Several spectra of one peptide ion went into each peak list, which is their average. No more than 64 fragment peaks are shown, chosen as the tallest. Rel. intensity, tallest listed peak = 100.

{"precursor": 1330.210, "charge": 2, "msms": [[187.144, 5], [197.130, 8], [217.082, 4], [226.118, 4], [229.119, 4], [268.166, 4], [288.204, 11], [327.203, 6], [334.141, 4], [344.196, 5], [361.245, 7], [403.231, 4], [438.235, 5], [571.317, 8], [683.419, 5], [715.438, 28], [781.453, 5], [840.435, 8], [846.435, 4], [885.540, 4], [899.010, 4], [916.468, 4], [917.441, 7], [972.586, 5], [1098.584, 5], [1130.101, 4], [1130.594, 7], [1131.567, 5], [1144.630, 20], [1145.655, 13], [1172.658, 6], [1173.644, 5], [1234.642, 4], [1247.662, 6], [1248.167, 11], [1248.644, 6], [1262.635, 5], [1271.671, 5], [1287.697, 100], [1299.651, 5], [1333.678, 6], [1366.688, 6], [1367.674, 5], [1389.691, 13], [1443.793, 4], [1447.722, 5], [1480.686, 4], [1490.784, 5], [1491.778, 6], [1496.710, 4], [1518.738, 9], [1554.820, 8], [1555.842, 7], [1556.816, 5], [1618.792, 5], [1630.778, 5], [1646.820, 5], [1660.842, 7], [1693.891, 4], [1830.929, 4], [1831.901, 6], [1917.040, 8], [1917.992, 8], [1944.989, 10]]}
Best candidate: LLYEMVDREIANAQQGLPSGITLK
Reliability: 0.90
Chemical formula: C117H195N31O37S | Protein's organism: Escherichia coli
Peak annotations:
715.438	y7
1248.167	b23-18^2
1944.989	b17
361.245	y3
1333.678	b11
1248.644	b23-17^2
1831.901	b16
1262.635	b10
1447.722	b12
1646.820	b14
268.166	internal-GLP
885.540	y9
1234.642	a10

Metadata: The sample is from Escherichia coli. The data were collected using HCD fragmentation.